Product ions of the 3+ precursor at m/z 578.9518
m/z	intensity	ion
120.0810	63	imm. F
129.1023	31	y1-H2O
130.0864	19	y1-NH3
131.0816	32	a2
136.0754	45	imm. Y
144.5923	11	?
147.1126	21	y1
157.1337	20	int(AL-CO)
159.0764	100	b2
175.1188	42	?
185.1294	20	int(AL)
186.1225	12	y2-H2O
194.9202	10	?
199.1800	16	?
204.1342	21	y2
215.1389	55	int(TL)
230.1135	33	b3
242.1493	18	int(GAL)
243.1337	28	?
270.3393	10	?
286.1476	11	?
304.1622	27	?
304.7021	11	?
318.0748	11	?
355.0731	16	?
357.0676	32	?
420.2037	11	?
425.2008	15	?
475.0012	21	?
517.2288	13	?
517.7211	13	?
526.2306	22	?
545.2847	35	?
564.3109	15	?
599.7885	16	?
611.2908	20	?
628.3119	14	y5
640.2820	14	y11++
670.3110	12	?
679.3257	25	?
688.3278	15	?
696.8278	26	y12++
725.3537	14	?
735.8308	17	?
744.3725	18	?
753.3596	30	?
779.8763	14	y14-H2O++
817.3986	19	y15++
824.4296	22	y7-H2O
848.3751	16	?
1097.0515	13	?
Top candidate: TGALLLDGNTLNYFGK, carrying a calcium ion in place of two protons (+37.947 Da) at an undetermined site
Reliability: good, 90%
Measured neutral mass: 1733.834 Da

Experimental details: Species of origin: Arabidopsis thaliana. The proteins were cleaved with trypsin. Spectra from Q Exactive, fragmentation method HCD.